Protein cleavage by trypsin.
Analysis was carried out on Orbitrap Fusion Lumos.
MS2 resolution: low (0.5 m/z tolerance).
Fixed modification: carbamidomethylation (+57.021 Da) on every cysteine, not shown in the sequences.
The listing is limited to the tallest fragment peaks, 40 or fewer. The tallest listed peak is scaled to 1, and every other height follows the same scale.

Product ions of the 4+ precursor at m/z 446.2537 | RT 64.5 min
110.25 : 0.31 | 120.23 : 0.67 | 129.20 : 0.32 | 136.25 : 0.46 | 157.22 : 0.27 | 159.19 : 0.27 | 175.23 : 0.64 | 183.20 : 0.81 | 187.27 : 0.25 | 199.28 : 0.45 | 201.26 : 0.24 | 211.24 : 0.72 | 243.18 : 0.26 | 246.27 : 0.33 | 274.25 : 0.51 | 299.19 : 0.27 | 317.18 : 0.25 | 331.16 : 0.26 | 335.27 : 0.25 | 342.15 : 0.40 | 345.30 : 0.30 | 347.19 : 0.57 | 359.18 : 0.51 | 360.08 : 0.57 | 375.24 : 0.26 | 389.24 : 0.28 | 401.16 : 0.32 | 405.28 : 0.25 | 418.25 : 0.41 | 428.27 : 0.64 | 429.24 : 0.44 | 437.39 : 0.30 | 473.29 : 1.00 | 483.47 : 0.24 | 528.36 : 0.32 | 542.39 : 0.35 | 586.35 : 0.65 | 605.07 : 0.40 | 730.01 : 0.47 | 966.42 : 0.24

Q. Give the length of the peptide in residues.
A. Residue count: 15.

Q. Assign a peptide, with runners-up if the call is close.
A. PLISYDKEHIINLAR (99%)

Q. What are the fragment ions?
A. y1 = 175.23; y2 = 246.27; y3 = 359.18; y4 = 473.29; y5 = 586.35; y8++ = 483.47; y10++ = 605.07; y12++ = 730.01; b2 = 211.24; b6++ = 345.30; b9++ = 542.39; b11+++ = 437.39; y1-H2O = 157.22; a2 = 183.20; H immonium = 110.25; Y immonium = 136.25

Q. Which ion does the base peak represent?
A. The peak at m/z 473.29 is the ion y4, which here means the last 4 residues (NLAR), charge 1+.

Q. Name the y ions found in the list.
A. y1, y2, y3, y4, y5, y8, y10 and y12.